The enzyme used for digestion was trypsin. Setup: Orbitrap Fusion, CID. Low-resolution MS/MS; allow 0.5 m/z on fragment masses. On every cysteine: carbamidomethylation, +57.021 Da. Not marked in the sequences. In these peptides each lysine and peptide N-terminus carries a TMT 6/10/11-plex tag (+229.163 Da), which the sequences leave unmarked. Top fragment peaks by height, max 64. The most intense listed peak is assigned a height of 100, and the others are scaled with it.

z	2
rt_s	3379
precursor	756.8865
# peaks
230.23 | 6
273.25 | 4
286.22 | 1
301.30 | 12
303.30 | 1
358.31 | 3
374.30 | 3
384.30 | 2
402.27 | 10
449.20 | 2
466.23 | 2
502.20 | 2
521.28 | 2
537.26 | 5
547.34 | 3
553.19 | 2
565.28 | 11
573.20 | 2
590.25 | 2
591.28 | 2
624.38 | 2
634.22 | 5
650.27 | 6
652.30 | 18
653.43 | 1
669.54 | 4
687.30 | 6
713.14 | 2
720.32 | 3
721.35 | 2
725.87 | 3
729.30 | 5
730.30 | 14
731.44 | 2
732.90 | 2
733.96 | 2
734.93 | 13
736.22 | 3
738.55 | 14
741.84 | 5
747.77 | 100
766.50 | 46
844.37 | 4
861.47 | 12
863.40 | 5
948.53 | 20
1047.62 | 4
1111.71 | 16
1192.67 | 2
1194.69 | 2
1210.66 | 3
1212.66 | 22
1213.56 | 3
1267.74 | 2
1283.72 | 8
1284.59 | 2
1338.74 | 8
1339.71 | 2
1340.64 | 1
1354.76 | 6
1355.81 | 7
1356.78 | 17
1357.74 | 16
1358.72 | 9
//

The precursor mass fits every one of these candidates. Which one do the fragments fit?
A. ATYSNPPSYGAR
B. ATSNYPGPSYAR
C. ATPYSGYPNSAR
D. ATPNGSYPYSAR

A, ATYSNPPSYGAR. For the b and y ions, the match counts are 20 for A, 11 for B, 6 for C and 6 for D.

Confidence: confident
Assigned peaks:
- 273.25: a1+
- 301.30: b1+
- 303.30: y3+
- 384.30: b2-H2O+
- 402.27: b2+
- 449.20: y4-NH3+
- 537.26: a3+
- 547.34: b3-H2O+
- 565.28: b3+
- 624.38: a4+
- 650.27: y6+
- 652.30: b4+
- 653.43: b4+ isotope
- 738.55: a5+
- 747.77: precursor-H2O++
- 766.50: b5+
- 861.47: y8+
- 863.40: b6+
- 948.53: y9+
- 1047.62: b8+
- 1111.71: y10+
- 1192.67: b9-H2O+
- 1210.66: b9+
- 1212.66: y11+
- 1213.56: y11+ isotope
- 1267.74: b10+
- 1338.74: b11+
- 1339.71: b11+ isotope